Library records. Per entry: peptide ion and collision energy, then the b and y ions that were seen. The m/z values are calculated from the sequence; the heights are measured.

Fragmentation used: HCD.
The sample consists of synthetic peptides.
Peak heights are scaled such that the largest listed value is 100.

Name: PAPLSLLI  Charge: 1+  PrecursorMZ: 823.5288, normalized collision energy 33
726.476: 8 = y7
692.434: 59 = b7
655.439: 100 = y6
579.350: 74 = b6
466.266: 58 = b5
379.234: 91 = b4
266.150: 48 = b3
245.186: 14 = y2
169.097: 59 = b2

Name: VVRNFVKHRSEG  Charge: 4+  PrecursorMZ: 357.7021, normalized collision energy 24
812.437: 9 = y7
713.369: 33 = y6
616.357: 5 = b5
585.274: 70 = y5
537.278: 80 = y9^2
480.257: 100 = y8^2
469.288: 34 = b4
451.590: 7 = b11^3
448.215: 18 = y4
406.722: 52 = y7^2
358.216: 41 = b6^2
357.188: 48 = y6^2
355.245: 68 = b3
320.507: 20 = y8^3
293.141: 5 = y5^2

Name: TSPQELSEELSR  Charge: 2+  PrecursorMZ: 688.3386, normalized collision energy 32
1187.590: 14 = y10
1090.537: 14 = y9
962.479: 42 = y8
833.436: 25 = y7
720.352: 30 = y6
637.815: 3 = y11^2
633.320: 7 = y5
594.299: 100 = y10^2
545.772: 3 = y9^2
543.241: 1 = b5
504.278: 6 = y4
375.235: 5 = y3
262.151: 4 = y2
189.087: 6 = b2
175.119: 3 = y1

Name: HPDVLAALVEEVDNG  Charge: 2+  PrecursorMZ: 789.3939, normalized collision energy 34
1174.610: 27 = b11
1045.568: 20 = b10
916.525: 49 = b9
817.457: 100 = b8
704.373: 64 = b7
633.336: 17 = b6
562.298: 14 = b5
523.287: 10 = b10^2
458.766: 26 = b9^2
409.232: 27 = b8^2
352.690: 20 = b7^2
305.109: 8 = y3
235.119: 17 = b2
190.082: 14 = y2

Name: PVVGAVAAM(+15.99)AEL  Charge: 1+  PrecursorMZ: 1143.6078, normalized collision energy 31
1012.513: 13 = b11
883.471: 15 = b10
812.433: 23 = b9
665.398: 38 = b8
594.361: 49 = b7
523.324: 61 = b6
479.217: 5 = y4
424.255: 100 = b5
353.218: 18 = b4
296.197: 31 = b3
197.128: 23 = b2

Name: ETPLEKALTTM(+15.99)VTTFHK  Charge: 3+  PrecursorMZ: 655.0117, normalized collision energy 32
1265.656: 13 = y11
1194.619: 13 = y10
1084.589: 13 = b10
1081.535: 26 = y9
980.487: 23 = y8
917.493: 13 = y16^2
879.439: 26 = y7
866.969: 82 = y15^2
840.432: 33 = b15^2
818.442: 31 = y14^2
761.900: 44 = y13^2
732.404: 72 = y6
716.374: 15 = b13^2
698.372: 10 = b6
697.379: 23 = y12^2
633.336: 100 = y5
570.277: 8 = b5
532.288: 36 = y4
490.747: 10 = y8^2
441.234: 5 = b4
440.223: 13 = y7^2
431.240: 21 = y3
366.706: 5 = y6^2
284.172: 49 = y2
231.098: 36 = b2
147.113: 56 = y1

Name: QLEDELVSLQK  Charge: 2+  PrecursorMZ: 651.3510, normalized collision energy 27
1173.636: 12 = y10
1155.589: 2 = b10
1060.552: 91 = y9
931.509: 57 = y8
827.415: 3 = b7
816.483: 28 = y7
728.346: 4 = b6
687.440: 47 = y6
615.262: 4 = b5
574.356: 61 = y5
530.780: 2 = y9^2
486.219: 3 = b4
475.287: 100 = y4
388.255: 15 = y3
371.193: 9 = b3
275.171: 21 = y2
242.150: 27 = b2
147.113: 19 = y1

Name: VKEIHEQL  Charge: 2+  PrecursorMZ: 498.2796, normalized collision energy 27
896.484: 27 = y7
768.389: 100 = y6
736.399: 11 = b6
639.346: 10 = y5
607.356: 9 = b5
526.262: 28 = y4
448.745: 53 = y7^2
432.732: 29 = b7^2
389.203: 7 = y3
357.213: 11 = b3
260.160: 8 = y2
228.171: 15 = b2
132.102: 9 = y1

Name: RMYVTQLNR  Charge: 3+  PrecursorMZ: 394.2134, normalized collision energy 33
779.387: 4 = b6
651.328: 8 = b5
631.352: 27 = y5
550.281: 41 = b4
530.305: 46 = y4
451.212: 100 = b3
402.246: 58 = y3
326.168: 7 = b5^2
289.162: 28 = y2
288.149: 31 = b2
201.627: 2 = y3^2
175.119: 52 = y1

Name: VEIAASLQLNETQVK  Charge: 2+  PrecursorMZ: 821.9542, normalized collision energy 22
1496.796: 13 = b14
1414.790: 7 = y13
1397.727: 8 = b13
1301.706: 39 = y12
1269.668: 9 = b12
1230.669: 58 = y11
1168.621: 17 = b11
1159.632: 96 = y10
1072.600: 52 = y9
1039.578: 7 = b10
959.516: 100 = y8
925.535: 29 = b9
831.457: 70 = y7
812.451: 39 = b8
772.420: 5 = y14^2
718.373: 66 = y6
707.899: 63 = y13^2
684.393: 27 = b7
651.357: 14 = y12^2
615.838: 4 = y11^2
604.330: 16 = y5
571.309: 24 = b6
484.277: 43 = b5
475.287: 37 = y4
413.239: 38 = b4
374.240: 19 = y3
342.202: 37 = b3
246.181: 29 = y2
229.118: 45 = b2
147.113: 21 = y1

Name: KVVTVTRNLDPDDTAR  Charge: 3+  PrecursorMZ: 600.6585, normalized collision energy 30
836.437: 46 = y15^2
789.337: 2 = y7
786.902: 100 = y14^2
777.910: 3 = b14^2
737.368: 40 = y13^2
727.386: 2 = b13^2
686.844: 8 = y12^2
674.310: 46 = y6
637.310: 7 = y11^2
563.833: 13 = b10^2
462.231: 8 = y4
347.204: 11 = y3
337.659: 4 = y6^2
327.239: 4 = b3
228.171: 7 = b2
175.119: 4 = y1

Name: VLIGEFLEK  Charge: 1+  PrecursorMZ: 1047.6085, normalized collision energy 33
948.540: 17 = y8
835.456: 37 = y7
722.372: 72 = y6
665.350: 13 = y5
659.376: 46 = b6
536.308: 100 = y4
512.308: 34 = b5
389.239: 39 = y3
383.265: 11 = b4
326.244: 13 = b3
276.155: 38 = y2
213.160: 65 = b2
147.113: 23 = y1